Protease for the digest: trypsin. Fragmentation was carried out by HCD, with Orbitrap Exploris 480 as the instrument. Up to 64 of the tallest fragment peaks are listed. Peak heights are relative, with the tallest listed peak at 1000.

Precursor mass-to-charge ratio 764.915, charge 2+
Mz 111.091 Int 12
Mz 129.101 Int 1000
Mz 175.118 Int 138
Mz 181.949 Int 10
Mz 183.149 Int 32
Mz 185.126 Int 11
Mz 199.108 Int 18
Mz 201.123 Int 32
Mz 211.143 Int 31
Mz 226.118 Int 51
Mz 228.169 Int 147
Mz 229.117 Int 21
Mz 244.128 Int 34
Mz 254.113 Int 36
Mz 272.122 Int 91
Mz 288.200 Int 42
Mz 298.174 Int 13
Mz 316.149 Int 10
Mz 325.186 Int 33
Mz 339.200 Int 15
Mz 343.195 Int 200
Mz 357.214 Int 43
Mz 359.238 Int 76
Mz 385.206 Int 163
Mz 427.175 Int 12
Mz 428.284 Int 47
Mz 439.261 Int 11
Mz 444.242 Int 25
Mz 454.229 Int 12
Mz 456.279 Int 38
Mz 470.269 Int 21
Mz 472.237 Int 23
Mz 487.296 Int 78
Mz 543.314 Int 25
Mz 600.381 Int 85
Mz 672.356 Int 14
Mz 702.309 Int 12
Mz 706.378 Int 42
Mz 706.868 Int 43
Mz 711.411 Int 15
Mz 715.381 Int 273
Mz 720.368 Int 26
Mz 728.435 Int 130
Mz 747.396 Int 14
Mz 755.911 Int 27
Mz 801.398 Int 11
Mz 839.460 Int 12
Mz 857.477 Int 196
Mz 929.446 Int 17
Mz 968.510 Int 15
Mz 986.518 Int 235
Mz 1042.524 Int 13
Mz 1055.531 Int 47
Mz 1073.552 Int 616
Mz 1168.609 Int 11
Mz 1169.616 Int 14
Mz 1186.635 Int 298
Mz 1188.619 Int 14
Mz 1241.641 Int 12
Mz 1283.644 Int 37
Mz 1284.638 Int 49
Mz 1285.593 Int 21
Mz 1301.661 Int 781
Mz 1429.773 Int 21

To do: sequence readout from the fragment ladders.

The precursor appears at m/z 764.915 with charge 2+; its neutral mass is 1527.815 Da.

y ladder as read from the C-terminus, with water plus a proton (19.018) as the base:
y1 175.118: +156.100 = R
y2 288.200: +113.082 = L/I
y3 359.238: +71.038 = A
y4 487.296: +128.058 = Q
y5 600.381: +113.085 = L/I
y6 728.435: +128.054 = Q
y7 857.477: +129.042 = E
y8 986.518: +129.041 = E
y9 1073.552: +87.034 = S
y10 1186.635: +113.083 = L/I
y11 1301.661: +115.026 = D
Between the last y ion and the whole peptide (MH+): 227.16 = a gap (could be K + V, in either order)

The b-ion series, read from the N-terminus, with a start of 1.007 (one proton):
b2 228.169: +227.162 = a gap (could be K + V, in either order)
b3 343.195: +115.026 = D
b4 456.279: +113.084 = L/I
b5 543.314: +87.035 = S
b6 672.356: +129.042 = E
b7 801.398: +129.042 = E
b8 929.446: +128.048 = Q
b9 1042.524: +113.078 = L/I

That gives {227.162}DLSEEQLQALR; these steps do not settle the rest. Leu and Ile weigh the same, so both are written L.

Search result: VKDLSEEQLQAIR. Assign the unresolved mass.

- VK: calculated 227.163, observed 227.162
Calculated mass 1527.826 Da; observed 1527.815 Da.

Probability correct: 0.99
What each peak is:
- y11, 1301.661
- y9, 1073.552
- y10, 1186.635
- y12++, 715.381
- y8, 986.518
- b3, 343.195
- y7, 857.477
- b2, 228.169
- y1, 175.118
- y6, 728.435
- y5, 600.381
- y4, 487.296
- y3, 359.238
- y11-NH3, 1284.638
- y9-H2O, 1055.531
- a4, 428.284
- y12-NH3++, 706.868
- y12-H2O++, 706.378
- y2, 288.200
- b4, 456.279
- y11-H2O, 1283.644
- KD internal, 244.128
- b3-H2O, 325.186
- LS internal, 201.123
- b2-NH3, 211.143
- p-H2O++, 755.911
- KDLS internal, 444.242
- b5, 543.314
- y4-NH3, 470.269
- DL internal, 229.117
- b8, 929.446
- y8-H2O, 968.510
- y6-NH3, 711.411
- y10-NH3, 1169.616
- b6, 672.356
- b9, 1042.524
- b11, 1241.641
- y7-H2O, 839.460
- b7, 801.398
- AI internal, 185.126
- DLS internal, 316.149